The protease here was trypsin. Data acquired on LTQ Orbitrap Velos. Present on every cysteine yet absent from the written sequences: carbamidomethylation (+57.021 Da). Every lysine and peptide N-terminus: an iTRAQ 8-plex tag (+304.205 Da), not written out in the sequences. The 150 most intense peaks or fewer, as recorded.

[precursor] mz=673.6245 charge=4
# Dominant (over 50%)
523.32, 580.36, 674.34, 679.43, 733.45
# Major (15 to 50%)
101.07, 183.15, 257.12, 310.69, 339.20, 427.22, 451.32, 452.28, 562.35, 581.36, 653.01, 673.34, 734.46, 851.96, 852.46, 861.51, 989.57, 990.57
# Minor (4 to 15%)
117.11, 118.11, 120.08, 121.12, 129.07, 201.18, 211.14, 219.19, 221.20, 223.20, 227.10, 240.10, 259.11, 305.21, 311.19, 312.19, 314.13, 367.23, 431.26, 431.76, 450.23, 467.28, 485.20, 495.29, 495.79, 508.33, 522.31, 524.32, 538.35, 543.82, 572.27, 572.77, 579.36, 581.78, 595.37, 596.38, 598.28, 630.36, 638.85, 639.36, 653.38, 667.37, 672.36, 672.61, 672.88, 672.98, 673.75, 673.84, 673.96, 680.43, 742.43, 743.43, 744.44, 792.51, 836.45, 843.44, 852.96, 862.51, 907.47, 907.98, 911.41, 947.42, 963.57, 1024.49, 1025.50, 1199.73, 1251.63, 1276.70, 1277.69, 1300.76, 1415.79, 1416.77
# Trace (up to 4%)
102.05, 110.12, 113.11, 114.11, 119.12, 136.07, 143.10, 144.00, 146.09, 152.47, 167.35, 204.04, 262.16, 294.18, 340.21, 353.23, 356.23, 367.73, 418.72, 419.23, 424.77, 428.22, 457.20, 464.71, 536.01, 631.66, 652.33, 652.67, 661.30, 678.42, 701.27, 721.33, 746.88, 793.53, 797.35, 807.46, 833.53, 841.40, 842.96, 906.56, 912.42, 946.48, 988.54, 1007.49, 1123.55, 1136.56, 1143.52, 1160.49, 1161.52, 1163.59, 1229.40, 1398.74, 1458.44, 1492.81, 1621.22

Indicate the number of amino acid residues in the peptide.
Length: 19 residues.

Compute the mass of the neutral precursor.
Evaluating 4 × (m/z − 1.00728) gives 2690.469 Da.

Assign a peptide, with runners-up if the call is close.
FAPIQQPITDPESGNLVEK, probability 0.99

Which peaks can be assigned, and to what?
y1 +K 451.32
y2 +E 580.36
y3 +V 679.43
y4 +L 792.51
y6 +GN 963.57
y9 +PES 1276.70
y9^2 638.85
y13^2 851.96
b1 +F 452.28
b2 +A 523.32
b4 +PI 733.45
b5 +Q 861.51
b6 +Q 989.57
b9 +PIT 1300.76
b10 +D 1415.79
y2-H2O 562.35
y13-H2O^2 842.96
y13-NH3^2 843.44
y14-NH3^2 907.47
b10-NH3 1398.74
internal PI-CO 183.15
internal PI 211.14
internal PE 227.10
internal QQ 257.12
internal SGN 259.11
internal TDP 314.13
internal PIQ 339.20
internal PITD 427.22
internal PESGN 485.20
internal PESGNL 598.28
imm(Q) 101.07
imm(E) 102.05
intact tag 305.21
reporter ion 113.11
reporter ion 114.11
reporter ion 117.11
reporter ion 118.11
reporter ion 119.12
reporter ion 121.12
internal PIQ iso1 340.21
internal PITD iso1 428.22
b2 iso1 524.32
y2 iso1 581.36
y9^2 iso1 639.36
y3 iso1 680.43
b4 iso1 734.46
y13^2 iso1 852.46
y13^2 iso2 852.96
b5 iso1 862.51
y14-NH3^2 iso1 907.98
b6 iso1 990.57

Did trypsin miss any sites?
No site was missed.

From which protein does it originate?
V-type proton ATPase subunit a (PHATRDRAFT_28794, B7G3I2), residues 200 to 218.

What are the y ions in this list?
y1, y2, y3, y4, y6, y9 and y13.